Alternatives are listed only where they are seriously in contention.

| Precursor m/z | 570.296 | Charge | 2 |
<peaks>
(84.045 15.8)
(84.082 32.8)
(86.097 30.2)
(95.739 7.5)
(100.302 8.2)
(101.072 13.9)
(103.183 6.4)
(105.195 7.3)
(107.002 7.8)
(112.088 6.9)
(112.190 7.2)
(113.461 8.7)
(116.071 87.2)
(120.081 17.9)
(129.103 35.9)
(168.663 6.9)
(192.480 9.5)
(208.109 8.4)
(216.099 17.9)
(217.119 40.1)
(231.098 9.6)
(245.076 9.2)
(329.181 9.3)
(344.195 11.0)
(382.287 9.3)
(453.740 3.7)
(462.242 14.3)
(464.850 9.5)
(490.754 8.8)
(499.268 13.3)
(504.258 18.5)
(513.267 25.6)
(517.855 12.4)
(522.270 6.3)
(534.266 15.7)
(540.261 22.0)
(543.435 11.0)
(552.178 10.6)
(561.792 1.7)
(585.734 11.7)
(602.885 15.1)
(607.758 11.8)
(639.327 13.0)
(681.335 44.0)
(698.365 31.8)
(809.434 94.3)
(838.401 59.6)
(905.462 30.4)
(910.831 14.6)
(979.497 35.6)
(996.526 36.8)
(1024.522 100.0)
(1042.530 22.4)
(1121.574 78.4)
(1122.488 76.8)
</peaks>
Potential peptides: {"TERFFKNTP": "near certain, 99%"}
Mods: none
Elemental formula: C52H78N14O15
Explained intensity: 45%
Cleavages seen: 6 of 8
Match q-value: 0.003
Organism: Homo sapiens
Measured neutral mass: 1138.577 Da
Order not shown by the fragments: T1-E2, R3-F4
Explained peaks: {"116.071": "y1", "217.119": "y2", "231.098": "b2", "534.266": "b4", "681.335": "b5", "809.434": "b6", "462.242": "b7(2+)", "1024.522": "b8", "905.462": "b7-H2O", "504.258": "b8-NH3(2+)", "996.526": "a8", "344.195": "KNT internal", "84.045": "imm. E-H2O", "84.082": "imm. K-NH3", "112.088": "imm. R-NH3", "120.081": "imm. F"}

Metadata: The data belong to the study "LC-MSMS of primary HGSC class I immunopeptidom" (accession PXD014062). The sample was taken from Homo sapiens. Tumor homogenized in CHAPS lysis buffer; MHC class I peptides immunoprecipitated with W6/32 antibody beads, dried; nano-LC C18 56-min gradient on Q Exactive HF, data-dependent top-20 MS/MS. The sample: material: ovarian tumor tissue; clinical group: high-grade serous ovarian carcinoma; extract: MHC class I immunoprecipitated peptides (W6/32). Prep note: protease digestion skipped. Acquisition instrument: Q Exactive HF.